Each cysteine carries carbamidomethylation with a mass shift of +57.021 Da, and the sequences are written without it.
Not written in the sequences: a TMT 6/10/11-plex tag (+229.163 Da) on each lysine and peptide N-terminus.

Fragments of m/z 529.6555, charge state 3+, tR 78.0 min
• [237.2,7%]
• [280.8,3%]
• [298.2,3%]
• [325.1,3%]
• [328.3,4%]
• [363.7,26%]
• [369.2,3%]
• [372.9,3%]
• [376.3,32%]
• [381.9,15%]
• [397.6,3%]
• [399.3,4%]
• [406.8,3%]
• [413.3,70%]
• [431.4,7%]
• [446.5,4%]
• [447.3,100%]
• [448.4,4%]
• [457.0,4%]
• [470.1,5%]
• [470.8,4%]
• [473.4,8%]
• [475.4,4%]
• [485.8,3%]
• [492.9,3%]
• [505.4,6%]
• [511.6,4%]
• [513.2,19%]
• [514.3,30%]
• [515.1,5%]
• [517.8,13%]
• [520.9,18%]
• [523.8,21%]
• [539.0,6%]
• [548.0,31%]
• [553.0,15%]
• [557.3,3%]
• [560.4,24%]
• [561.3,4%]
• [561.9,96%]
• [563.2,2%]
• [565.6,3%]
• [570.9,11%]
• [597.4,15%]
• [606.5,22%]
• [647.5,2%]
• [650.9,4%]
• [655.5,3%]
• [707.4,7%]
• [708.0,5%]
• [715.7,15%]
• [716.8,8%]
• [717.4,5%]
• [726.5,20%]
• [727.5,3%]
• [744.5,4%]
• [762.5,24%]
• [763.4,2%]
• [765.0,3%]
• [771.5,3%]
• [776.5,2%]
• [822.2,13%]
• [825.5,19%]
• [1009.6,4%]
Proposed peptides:
1. LSPQAVN(deam)SIAK | 99%
Formula: C65[13C]8H125N15[15N]2O21
Theoretical neutral mass: 1585.9445 Da
Matched intensity: 67%
Source protein: Sorcin (SRI, P30626)
Protein's organism: Homo sapiens
Peaks accounted for: y1 (376.3); y2 (447.3); y3 (560.4); y3++ (280.8); y4 (647.5); y5 (762.5); y5++ (381.9); y6++ (431.4); b4 (655.5); b5 (726.5); b5++ (363.7); b6 (825.5); b6++ (413.3); b8++ (514.3); b10++ (606.5); y5-H2O (744.5); b8-H2O (1009.6); b9-H2O++ (561.9); b10-H2O++ (597.4); prec-H2O+++ (523.8); y2 13C (448.4); y3 13C (561.3); b5 13C (727.5); y5 13C (763.4)

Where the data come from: The sample is from Homo sapiens. The sample: run type: fraction series; strain: Jurkat; material: cells; health: T-cell acute lymphoblastic leukemia cell line; time: 4 hours; tmt channels: vehicle (DMSO) x3, ALV1 1 µM, ALV2 1 µM; fraction: 15. enzyme=trypsin. The mass spectrometer used was Orbitrap Fusion Lumos, with CID as the fragmentation method. Fragment masses are of low resolution, good to about 0.5 m/z.